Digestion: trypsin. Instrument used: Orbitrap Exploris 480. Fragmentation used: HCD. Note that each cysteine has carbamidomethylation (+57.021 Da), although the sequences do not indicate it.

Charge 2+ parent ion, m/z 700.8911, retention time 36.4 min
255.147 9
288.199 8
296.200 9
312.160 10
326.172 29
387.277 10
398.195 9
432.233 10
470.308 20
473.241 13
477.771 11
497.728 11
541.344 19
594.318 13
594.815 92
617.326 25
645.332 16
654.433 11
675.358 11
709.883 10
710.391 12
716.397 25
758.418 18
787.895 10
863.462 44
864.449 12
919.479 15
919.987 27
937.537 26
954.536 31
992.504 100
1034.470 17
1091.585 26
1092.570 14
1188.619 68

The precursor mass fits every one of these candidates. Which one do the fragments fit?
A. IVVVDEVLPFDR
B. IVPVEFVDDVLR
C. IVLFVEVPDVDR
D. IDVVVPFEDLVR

Candidate B. A count of matched b and y ions gives 2 for A, 10 for B, 2 for C and 1 for D.

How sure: 99%
Identified fragments:
- y2, 288.199
- y3, 387.277
- y5, 617.326
- y6, 716.397
- y7, 863.462
- y7^2+, 432.233
- y8, 992.504
- y9, 1091.585
- y10, 1188.619
- y10^2+, 594.815
- internal PVE, 326.172
- internal PVEF, 473.241